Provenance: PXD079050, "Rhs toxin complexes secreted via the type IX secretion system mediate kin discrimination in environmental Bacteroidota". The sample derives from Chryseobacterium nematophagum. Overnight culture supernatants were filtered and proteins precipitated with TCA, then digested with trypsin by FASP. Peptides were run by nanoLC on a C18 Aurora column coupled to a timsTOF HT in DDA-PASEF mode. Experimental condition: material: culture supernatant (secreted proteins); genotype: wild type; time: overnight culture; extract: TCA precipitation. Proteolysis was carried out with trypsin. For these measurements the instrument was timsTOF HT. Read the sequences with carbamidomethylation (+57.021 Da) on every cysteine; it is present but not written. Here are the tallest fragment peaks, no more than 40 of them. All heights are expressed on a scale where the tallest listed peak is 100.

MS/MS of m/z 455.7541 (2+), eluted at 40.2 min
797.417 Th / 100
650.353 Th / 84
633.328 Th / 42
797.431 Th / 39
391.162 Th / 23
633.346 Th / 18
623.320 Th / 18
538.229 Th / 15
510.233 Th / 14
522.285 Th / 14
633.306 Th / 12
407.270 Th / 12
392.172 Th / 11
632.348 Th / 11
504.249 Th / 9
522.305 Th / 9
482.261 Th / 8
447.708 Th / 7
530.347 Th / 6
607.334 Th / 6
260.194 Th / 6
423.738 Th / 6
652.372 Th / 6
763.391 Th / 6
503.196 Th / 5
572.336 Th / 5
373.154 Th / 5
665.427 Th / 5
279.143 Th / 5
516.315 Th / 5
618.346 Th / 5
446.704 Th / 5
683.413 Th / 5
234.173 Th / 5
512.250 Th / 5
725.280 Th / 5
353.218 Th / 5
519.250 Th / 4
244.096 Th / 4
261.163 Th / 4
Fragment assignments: internal QD = 244.096, y2 = 260.194, b2 = 261.163, internal FQD = 391.162, y3 = 407.270, b4 = 504.249, y4 = 522.285, internal FQDF = 538.229, y5-H2O = 632.348, b5-H2O = 633.306, y5-NH3 = 633.328, y5 = 650.353, y6 = 797.417
Peptide matches:
1) IFQDFIK (confidence 0.99)
Formula: C45H67N9O11 | Species: Chryseobacterium nematophagum | Neutral mass: 909.494 Da | Residues whose order the peaks leave open: I6-K7